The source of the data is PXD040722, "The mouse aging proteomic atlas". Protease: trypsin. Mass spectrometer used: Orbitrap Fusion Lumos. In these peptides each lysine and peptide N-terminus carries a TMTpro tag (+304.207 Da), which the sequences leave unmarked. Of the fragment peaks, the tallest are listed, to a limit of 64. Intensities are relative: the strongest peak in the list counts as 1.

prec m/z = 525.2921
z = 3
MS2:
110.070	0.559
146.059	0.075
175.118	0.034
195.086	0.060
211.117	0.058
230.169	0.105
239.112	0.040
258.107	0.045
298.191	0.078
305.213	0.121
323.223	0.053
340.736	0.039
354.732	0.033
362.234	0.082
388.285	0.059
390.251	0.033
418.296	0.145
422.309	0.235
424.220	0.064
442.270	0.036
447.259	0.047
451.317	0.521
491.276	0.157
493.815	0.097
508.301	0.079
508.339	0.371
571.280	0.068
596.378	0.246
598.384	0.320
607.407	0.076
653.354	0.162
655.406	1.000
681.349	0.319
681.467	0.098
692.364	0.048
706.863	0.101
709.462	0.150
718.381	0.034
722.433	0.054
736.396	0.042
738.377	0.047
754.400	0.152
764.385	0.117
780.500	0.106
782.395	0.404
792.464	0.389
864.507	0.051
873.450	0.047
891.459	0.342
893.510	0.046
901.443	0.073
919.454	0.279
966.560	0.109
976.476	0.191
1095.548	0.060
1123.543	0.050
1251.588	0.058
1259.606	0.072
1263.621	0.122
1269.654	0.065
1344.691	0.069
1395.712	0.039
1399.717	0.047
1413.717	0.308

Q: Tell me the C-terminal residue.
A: K (lysine).

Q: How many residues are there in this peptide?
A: Number of residues: 8.

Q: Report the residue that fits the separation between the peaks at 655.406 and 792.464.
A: Gap of 137.058 observed, consistent with residue mass 137.059 for histidine (H).

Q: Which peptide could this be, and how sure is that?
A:
- GEW[Trp->Kynurenin]THGFK (fairly confident, 90%)

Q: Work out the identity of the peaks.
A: Imm-H 110.07, int. HG 195.09, int. TH-CO 211.12, int. TH 239.11, tag ion 305.21, b1 362.23, y5^2 447.26, y1 451.32, b2 491.28, y2 598.38, a3 653.35, y3 655.41, b3 681.35, a4 754.40, b4-H2O 764.39, b4 782.40, y4 792.46, a5 891.46, y5 893.51, b5-H2O 901.44, b5 919.45, b6 976.48, a7 1095.55, b7 1123.54

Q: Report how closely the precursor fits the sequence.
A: The calculated m/z comes out at 525.2921, for an error of -0.1 ppm.

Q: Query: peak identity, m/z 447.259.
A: Ion: y5^2. m/z: 447.259. Corresponds to the last 5 residues (THGFK), charge 2+.